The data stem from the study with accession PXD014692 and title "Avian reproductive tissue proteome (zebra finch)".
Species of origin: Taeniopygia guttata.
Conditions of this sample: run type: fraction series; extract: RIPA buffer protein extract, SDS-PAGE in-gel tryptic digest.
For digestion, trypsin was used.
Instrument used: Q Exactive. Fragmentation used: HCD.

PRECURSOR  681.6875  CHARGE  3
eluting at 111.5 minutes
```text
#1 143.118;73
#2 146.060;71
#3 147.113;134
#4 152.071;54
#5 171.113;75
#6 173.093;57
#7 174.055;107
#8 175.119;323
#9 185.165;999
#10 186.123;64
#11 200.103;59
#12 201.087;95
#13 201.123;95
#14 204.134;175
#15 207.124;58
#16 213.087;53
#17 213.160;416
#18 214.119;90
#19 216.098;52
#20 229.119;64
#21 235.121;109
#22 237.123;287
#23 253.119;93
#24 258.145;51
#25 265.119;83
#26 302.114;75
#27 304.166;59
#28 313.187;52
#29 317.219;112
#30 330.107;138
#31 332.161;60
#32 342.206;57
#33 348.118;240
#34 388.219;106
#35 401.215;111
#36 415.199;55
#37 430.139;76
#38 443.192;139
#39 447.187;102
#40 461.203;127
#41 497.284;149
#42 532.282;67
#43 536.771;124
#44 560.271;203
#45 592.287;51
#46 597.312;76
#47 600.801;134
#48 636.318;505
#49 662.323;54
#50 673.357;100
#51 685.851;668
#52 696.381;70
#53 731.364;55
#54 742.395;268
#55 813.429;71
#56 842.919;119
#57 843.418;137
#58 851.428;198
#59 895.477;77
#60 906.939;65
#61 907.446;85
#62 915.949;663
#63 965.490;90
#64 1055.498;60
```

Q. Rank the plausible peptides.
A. LVEW(diox)IVAQC(cam)GAAVGRPER
Confidence in the match: very likely

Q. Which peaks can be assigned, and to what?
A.
mz,ion
143.118,internal VA-CO
171.113,internal VA
175.119,y1
185.165,a2
200.103,internal AQ
201.123,internal VE-CO
213.160,b2
229.119,internal VE
304.166,y2
330.107,internal EW(diox)-H2O
332.161,internal W(diox)I
342.206,b3
348.118,internal EW(diox)
401.215,y3
443.192,internal EW(diox)I-H2O
447.187,internal VEW(diox)
461.203,internal EW(diox)I
536.771,y10++
560.271,b4
592.287,y11-NH3++
597.312,y5-NH3
600.801,y11++
636.318,y12++
673.357,b5
685.851,y13++
696.381,y6-NH3
742.395,y14++
842.919,y15-NH3++
843.418,y15-NH3++ 13C
851.428,y15++
895.477,y9-NH3
906.939,y16-H2O++
907.446,y16-NH3++
915.949,y16++
965.490,y17++
1055.498,y10-NH3

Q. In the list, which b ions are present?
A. b2, b3, b4 and b5.